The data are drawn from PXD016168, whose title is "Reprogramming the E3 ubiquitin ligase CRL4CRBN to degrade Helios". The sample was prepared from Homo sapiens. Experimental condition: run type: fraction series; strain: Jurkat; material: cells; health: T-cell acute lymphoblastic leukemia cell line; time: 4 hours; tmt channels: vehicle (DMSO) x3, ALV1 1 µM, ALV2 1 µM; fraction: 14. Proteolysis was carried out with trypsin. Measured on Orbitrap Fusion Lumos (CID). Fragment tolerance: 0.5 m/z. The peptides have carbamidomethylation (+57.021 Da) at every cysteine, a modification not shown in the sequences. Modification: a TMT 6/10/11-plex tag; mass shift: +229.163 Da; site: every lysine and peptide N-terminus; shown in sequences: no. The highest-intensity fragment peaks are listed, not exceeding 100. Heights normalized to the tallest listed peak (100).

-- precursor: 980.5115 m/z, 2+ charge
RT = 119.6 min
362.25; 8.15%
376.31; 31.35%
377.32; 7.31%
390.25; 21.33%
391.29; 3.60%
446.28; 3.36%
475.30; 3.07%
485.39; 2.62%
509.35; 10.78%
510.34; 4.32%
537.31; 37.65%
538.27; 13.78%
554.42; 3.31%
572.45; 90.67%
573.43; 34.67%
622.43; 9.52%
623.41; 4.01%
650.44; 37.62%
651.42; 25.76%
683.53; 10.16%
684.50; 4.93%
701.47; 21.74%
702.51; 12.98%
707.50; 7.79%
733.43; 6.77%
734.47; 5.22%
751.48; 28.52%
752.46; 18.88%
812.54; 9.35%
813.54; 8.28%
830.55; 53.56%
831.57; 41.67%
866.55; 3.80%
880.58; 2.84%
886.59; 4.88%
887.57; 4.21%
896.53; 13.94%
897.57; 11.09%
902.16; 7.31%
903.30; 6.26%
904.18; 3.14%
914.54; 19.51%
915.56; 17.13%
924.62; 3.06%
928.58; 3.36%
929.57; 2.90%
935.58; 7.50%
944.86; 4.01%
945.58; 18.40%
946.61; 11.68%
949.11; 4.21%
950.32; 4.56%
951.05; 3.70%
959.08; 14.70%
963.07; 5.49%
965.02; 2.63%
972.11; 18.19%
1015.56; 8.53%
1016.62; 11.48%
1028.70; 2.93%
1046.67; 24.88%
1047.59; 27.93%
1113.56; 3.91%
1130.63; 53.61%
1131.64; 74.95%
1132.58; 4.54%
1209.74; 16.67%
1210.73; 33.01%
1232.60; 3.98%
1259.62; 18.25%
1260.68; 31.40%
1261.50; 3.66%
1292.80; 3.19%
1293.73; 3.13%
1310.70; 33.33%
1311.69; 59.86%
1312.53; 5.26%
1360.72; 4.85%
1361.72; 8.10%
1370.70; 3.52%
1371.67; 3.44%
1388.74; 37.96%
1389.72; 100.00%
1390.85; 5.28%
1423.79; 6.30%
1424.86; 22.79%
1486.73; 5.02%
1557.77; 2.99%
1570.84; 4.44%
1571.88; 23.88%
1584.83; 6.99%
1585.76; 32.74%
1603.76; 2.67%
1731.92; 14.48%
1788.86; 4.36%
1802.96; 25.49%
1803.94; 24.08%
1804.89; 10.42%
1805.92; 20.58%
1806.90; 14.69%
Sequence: CFITYTDEEPVK (prob. 99%)
Precursor mass error: +1.0 ppm | Backbone bonds with an ion: 11 of 11 | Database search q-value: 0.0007 | Precursor neutral mass: 1959.008 Da | Order not fixed by the main ion series: none
Marked peaks: 376.31 y1 | 475.30 y2 | 572.45 y3 | 701.47 y4 | 830.55 y5 | 945.58 y6 | 1046.67 y7 | 1209.74 y8 | 1310.70 y9 | 1423.79 y10 | 1570.84 y11 | 390.25 b1 | 537.31 b2 | 650.44 b3 | 751.48 b4 | 914.54 b5 | 1015.56 b6 | 1130.63 b7 | 1259.62 b8 | 1388.74 b9 | 1584.83 b11 | 554.42 y3-H2O | 683.53 y4-H2O | 812.54 y5-H2O | 928.58 y6-NH3 | 1028.70 y7-H2O | 1292.80 y9-H2O | 733.43 b4-H2O | 896.53 b5-H2O | 1113.56 b7-NH3 | 1370.70 b9-H2O | 362.25 a1 | 509.35 a2 | 622.43 a3 | 886.59 a5 | 1360.72 a9 | 377.32 y1 iso1 | 391.29 b1 iso1 | 538.27 b2 iso1 | 573.43 y3 iso1 | 702.51 y4 iso1 | 946.61 y6 iso1